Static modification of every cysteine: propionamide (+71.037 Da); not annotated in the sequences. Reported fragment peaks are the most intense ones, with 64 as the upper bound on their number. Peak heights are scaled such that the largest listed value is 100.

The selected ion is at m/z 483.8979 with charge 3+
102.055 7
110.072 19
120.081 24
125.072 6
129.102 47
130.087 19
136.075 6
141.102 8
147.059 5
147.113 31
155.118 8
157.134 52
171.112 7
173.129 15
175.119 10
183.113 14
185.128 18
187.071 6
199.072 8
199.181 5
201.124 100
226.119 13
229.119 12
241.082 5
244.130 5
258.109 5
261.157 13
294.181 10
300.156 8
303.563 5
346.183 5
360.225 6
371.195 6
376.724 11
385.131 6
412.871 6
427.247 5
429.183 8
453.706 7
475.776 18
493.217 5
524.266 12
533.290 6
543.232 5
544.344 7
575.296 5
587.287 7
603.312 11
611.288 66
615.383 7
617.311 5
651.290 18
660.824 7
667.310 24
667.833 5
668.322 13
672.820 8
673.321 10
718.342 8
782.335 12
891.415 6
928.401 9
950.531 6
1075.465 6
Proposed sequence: DLCRPDAENAFK [confident, 99%]
Molecular formula: C61H96N18O21S
Theoretical neutral mass: 1448.6718 Da
Bond coverage: 7 of 11
Protein: Collectrin (CLTRN, Q0VCT4)
Position in protein: 15-26
Measured neutral mass: 1448.672 Da
Specificity: one end was not made by the enzyme
Residues whose order the peaks leave open: P5-N9
Fragment annotation: 102.055 = imm E, 120.081 = imm F, 129.102 = y1-H2O, 130.087 = y1-NH3, 147.113 = y1, 183.113 = y3++, 201.124 = a2, 229.119 = b2, 294.181 = y2, 524.266 = y9++, 543.232 = b9++, 611.288 = y10++, 667.833 = y11++, 891.415 = y8

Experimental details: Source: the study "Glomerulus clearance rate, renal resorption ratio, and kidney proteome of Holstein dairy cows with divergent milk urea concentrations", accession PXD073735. Sample species: Bos taurus. The sample: strain: German Holstein; material: kidney cortex and medulla; medium: total mixed ration, 15% crude protein. For digestion, trypsin was used. Spectra were acquired on Q Exactive HF.